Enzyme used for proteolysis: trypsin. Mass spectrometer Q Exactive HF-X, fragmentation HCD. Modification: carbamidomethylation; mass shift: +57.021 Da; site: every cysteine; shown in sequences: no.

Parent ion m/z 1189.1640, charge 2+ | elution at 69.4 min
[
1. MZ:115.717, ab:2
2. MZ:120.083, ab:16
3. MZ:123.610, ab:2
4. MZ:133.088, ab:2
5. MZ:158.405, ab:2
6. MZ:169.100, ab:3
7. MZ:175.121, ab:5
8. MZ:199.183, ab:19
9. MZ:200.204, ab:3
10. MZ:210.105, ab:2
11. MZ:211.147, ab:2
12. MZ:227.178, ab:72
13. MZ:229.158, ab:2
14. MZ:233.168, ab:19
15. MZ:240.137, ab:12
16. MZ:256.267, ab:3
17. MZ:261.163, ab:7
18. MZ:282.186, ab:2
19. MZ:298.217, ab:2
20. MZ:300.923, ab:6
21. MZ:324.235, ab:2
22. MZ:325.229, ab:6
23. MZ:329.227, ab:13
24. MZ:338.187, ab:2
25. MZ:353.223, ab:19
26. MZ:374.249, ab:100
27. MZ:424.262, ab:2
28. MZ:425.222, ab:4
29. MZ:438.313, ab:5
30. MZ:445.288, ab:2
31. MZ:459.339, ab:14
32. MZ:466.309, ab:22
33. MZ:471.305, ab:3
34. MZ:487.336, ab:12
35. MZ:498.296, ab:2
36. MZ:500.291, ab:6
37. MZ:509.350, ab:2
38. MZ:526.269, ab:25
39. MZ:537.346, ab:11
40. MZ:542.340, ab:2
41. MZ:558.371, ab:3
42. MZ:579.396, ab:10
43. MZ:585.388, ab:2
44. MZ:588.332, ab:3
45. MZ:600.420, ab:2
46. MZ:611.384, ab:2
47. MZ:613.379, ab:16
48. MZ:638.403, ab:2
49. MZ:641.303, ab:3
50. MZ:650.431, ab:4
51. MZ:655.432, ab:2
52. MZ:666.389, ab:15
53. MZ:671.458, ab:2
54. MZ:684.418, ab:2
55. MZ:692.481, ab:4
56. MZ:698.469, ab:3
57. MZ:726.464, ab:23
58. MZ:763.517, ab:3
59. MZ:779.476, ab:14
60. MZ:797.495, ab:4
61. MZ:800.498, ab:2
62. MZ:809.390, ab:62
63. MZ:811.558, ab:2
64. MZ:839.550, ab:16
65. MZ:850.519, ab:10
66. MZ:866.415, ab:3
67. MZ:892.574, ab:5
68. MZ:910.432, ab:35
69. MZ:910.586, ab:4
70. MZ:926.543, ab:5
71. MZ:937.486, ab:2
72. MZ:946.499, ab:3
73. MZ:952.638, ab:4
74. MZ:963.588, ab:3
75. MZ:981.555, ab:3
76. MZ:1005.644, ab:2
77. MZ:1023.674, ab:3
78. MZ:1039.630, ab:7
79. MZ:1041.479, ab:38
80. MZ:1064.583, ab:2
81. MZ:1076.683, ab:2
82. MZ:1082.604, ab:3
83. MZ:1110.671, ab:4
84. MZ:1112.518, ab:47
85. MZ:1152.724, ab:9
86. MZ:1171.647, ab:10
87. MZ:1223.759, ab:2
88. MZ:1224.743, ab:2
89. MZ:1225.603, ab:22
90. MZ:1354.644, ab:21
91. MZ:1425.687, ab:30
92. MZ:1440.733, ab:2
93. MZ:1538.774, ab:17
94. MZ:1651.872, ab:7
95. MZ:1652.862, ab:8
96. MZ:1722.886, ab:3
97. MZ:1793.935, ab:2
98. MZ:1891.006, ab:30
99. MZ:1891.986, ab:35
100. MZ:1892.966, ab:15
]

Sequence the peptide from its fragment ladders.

The neutral mass calculated from the precursor m/z 1189.1640 and charge 2+ is 2376.313 Da.

y series, C-terminal residue first, counted from water plus a proton (19.018):
y1 175.121: +156.103 = R
y2 338.187: +163.066 = Y
y3 425.222: +87.035 = S
y4 526.269: +101.047 = T
y5 641.303: +115.034 = D
y7 809.390: +168.087 = perhaps A + P (order unknown)
y8 910.432: +101.042 = T
y9 1041.479: +131.047 = M
y10 1112.518: +71.039 = A
y11 1225.603: +113.085 = L/I
y12 1354.644: +129.041 = E
y13 1425.687: +71.043 = A
y14 1538.774: +113.087 = L/I
y15 1651.872: +113.098 = L/I
y17 1793.935: +142.063 = a mass that would fit A + A
MH+ - last y ion: 583.39 = an unread stretch

Start at 1.007 (a proton) and follow the b series from the N-terminus:
b2 227.178: +226.171 = a mass that would fit L/I + L/I
b3 374.249: +147.071 = F
b4 487.336: +113.087 = L/I
b6 655.432: +168.096 = perhaps A + P (order unknown)
b7 726.464: +71.032 = A
b8 839.550: +113.086 = L/I
b9 952.638: +113.088 = L/I
b10 1023.674: +71.036 = A
b11 1152.724: +129.050 = E

Between the cleavages of b 487.336 and y 1793.935, by the precursor mass: 97.06 = P
Between the cleavages of b 655.432 and y 1793.935, by the precursor mass: 71.04 = A

These singly charged ions give only part of the sequence: {226.171}FLPAALLAELAMT{168.087}DTSYR. Any L could be I.

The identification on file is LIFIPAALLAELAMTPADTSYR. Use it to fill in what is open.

- LI: calculated 226.168, observed 226.171
- PA: calculated 168.090, observed 168.087
The peptide's calculated mass is 2376.276 Da.

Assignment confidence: 99%
Labelled peaks:
120.083 imm. F
169.100 int PA
175.121 y1
199.183 a2
211.147 int IP
227.178 b2
233.168 int IF-28
240.137 int PAA
261.163 int IF
282.186 int IPA
298.217 int ALL
338.187 y2
353.223 int IPAA
374.249 b3
425.222 y3
459.339 a4
466.309 int PAALL
471.305 int IFIP
487.336 b4
526.269 y4
537.346 int PAALLA
641.303 y5
655.432 b6
698.469 a7
726.464 b7
809.390 y7
811.558 a8
839.550 b8
910.432 y8
937.486 y18-17(2+)
952.638 b9
1023.674 b10
1041.479 y9
1112.518 y10
1152.724 b11
1225.603 y11
1354.644 y12
1425.687 y13
1538.774 y14
1651.872 y15
1652.862 y15+i
1722.886 y16
1793.935 y17